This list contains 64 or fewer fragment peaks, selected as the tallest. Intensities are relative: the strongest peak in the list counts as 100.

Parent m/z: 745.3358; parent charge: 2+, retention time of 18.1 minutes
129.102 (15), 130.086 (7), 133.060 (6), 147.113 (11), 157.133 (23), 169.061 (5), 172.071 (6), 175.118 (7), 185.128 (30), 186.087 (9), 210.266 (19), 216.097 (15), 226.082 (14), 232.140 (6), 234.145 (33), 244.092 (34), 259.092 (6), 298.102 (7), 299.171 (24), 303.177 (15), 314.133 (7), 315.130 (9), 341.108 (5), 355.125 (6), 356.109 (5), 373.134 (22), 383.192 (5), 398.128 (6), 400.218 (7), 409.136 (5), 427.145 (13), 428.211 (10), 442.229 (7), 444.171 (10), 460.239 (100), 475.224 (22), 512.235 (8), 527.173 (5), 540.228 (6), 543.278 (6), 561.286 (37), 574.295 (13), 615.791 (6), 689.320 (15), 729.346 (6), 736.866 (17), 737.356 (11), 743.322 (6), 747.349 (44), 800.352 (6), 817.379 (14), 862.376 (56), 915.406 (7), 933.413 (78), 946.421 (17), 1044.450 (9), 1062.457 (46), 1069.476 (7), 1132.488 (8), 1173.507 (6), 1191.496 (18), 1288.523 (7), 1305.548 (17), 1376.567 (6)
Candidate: LANEEADGETPESK (confidence 99%)
Molecular formula: C60H96N16O28 | Error: -0.6 ppm | Matched intensity: 74% | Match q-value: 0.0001 | Source protein: tRNA pseudouridine synthase (TGGT1_224200, S7UW42)
Explained peaks:
y1-H2O 129.102
y1-NH3 130.086
y1 147.113
a2 157.133
b2 185.128
int AN 186.087
int NE-CO 216.097
int NE-H2O 226.082
y2 234.145
int NE 244.092
int EE 259.092
b3 299.171
int PES 314.133
int ANE 315.130
int NEE-H2O 355.125
int NEE 373.134
a4 400.218
b4 428.211
y4-H2O 442.229
int ANEE 444.171
y4 460.239
b5-NH3 540.228
y5-H2O 543.278
y5 561.286
y7-H2O 729.346
b7 743.322
y7 747.349
y8 862.376
y9-H2O 915.406
y9 933.413
y10-H2O 1044.450
y10 1062.457
y11 1191.496
y12-NH3 1288.523
y12 1305.548
y13 1376.567

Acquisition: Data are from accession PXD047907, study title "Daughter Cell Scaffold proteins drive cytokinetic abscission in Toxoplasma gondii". In terms of species, the sample is from Toxoplasma gondii GT1. Conditions of this sample: material: tachyzoites. The digest was prepared with trypsin. Spectra from Q Exactive.